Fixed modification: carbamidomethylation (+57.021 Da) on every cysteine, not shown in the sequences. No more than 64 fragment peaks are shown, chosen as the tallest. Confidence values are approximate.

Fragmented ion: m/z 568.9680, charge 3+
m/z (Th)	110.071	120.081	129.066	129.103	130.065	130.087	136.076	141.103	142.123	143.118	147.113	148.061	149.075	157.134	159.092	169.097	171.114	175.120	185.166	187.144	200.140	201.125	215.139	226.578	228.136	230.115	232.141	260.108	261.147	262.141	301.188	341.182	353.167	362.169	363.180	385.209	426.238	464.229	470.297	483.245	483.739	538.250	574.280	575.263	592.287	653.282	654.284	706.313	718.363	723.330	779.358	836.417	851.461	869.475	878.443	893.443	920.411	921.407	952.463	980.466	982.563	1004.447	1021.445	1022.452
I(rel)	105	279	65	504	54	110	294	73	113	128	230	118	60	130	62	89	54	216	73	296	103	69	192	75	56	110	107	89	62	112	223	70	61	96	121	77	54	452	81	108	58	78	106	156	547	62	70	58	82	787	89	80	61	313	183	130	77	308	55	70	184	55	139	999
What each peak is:
ion	m/z
y1+ +R	175.12
y2+ +G	232.14
y3+ +M	363.18
y4+ +T	464.23
y5+ +Q	592.29
y6+ +M	723.33
y6++	362.17
y7+ +I	836.42
y8+ +G	893.44
y9+ +S	980.47
b4+	470.30
b9+	869.48
b10+ +I	982.56
y5-H2O+	574.28
y5-NH3+	575.26
y6-NH3+	706.31
y6-H2O++	353.17
b9-H2O+	851.46
b9-H2O++	426.24
Rank 1: LKDLPASSGIMQTMGR (confident)
Mods: none | Precursor neutral mass: 1703.882 Da

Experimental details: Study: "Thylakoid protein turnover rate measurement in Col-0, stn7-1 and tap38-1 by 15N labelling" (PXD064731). The specimen is from Arabidopsis thaliana. Recorded for this sample: strain: Col-0; genotype: wild type; treatment: 15N metabolic labelling. Protease used: trypsin. Instrument and fragmentation method: Orbitrap Exploris 240, HCD.